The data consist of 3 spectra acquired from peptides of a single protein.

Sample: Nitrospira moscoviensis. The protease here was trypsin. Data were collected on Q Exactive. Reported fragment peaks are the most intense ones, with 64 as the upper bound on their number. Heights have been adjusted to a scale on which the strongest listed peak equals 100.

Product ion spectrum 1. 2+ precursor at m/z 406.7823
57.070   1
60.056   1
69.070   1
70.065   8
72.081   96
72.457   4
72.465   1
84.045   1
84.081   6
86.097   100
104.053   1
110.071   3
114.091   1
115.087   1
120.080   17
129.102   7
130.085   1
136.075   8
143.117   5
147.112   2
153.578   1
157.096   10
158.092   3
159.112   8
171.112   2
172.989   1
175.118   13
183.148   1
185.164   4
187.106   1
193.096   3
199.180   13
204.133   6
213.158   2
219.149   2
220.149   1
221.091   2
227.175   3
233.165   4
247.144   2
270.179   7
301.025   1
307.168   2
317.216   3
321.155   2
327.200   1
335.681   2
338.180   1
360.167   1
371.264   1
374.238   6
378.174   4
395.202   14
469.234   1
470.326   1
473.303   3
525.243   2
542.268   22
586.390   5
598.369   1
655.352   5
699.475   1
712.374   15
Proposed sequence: IILVGLGK (99%)
Explained peaks: 72.081 -> imm V | 84.081 -> imm K-NH3 | 86.097 -> imm L/I | 129.102 -> y1-H2O | 130.085 -> y1-NH3 | 143.117 -> int(GL-CO) | 147.112 -> y1 | 171.112 -> int(GL) | 185.164 -> int(LV-CO) | 187.106 -> y2-NH3 | 199.180 -> a2 | 204.133 -> y2 | 213.158 -> int(LV) | 227.175 -> b2 | 317.216 -> y3 | 327.200 -> int(VGLG) | 374.238 -> y4 | 473.303 -> y5 | 586.390 -> y6 | 699.475 -> y7
Likely also present: VGLFGYR (2+), giving 157.096 -> b2 | 175.118 -> y1 | 270.179 -> b3 | 338.180 -> y2 | 395.202 -> y3 | 542.268 -> y4 | 655.352 -> y5 | 712.374 -> y6

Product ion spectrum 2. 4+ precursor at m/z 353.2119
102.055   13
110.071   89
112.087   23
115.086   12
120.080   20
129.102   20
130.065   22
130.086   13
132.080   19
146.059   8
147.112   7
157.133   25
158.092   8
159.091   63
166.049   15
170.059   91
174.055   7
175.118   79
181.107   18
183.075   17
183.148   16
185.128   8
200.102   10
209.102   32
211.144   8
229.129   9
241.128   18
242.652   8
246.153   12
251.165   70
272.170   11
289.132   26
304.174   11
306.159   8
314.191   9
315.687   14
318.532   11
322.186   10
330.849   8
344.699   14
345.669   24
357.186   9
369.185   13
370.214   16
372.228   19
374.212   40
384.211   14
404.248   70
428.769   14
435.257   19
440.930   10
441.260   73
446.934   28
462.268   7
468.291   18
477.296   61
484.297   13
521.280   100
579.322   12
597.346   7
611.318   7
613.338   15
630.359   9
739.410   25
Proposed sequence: AQTRPLIEGIRR (99%)
Explained peaks: 102.055 -> imm E | 112.087 -> imm R-NH3 | 158.092 -> y1-NH3 | 175.118 -> y1 | 183.075 -> b2-NH3 | 200.102 -> b2 | 229.129 -> b4^2 | 242.652 -> y4-NH3^2 | 251.165 -> y4^2 | 314.191 -> y2-NH3 | 315.687 -> y5^2 | 318.532 -> y8^3 | 372.228 -> y6^2 | 404.248 -> y10^3 | 428.769 -> y7^2 | 446.934 -> y11^3 | 468.291 -> y8-H2O^2 | 477.296 -> y8^2 | 484.297 -> y4-NH3 | 613.338 -> y5-NH3 | 630.359 -> y5

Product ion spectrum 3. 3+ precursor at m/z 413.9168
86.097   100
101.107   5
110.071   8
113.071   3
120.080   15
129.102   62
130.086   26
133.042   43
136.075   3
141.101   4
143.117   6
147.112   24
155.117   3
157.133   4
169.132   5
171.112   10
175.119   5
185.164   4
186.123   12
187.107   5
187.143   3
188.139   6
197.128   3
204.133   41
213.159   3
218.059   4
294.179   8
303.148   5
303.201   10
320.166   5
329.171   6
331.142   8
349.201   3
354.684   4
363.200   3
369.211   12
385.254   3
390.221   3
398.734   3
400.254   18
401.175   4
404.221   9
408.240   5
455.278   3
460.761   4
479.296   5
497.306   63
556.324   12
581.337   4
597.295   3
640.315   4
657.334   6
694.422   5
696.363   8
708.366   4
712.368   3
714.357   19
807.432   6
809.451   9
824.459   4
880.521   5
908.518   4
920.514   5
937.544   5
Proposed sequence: KDERPVVLVGK (99%)
Explained peaks: 86.097 -> imm L/I | 101.107 -> a1 | 129.102 -> y1-H2O | 130.086 -> y1-NH3 | 147.112 -> y1 | 186.123 -> y2-H2O | 187.107 -> y2-NH3 | 204.133 -> y2 | 303.201 -> y3 | 354.684 -> b6-NH3^2 | 363.200 -> b6^2 | 401.175 -> int(DER) | 404.221 -> b7-NH3^2 | 408.240 -> parent-NH3^3 | 460.761 -> b8-NH3^2 | 556.324 -> y10^2 | 708.366 -> b6-NH3 | 807.432 -> b7-NH3 | 824.459 -> b7 | 920.514 -> b8-NH3 | 937.544 -> b8

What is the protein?
Probable cytosol aminopeptidase (pepA, A0A0K2G6Y2).

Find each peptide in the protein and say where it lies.
IILVGLGK (77-84), AQTRPLIEGIRR (167-178), KDERPVVLVGK (260-270).

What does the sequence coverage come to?
A total of 31 of 502 residues (6%).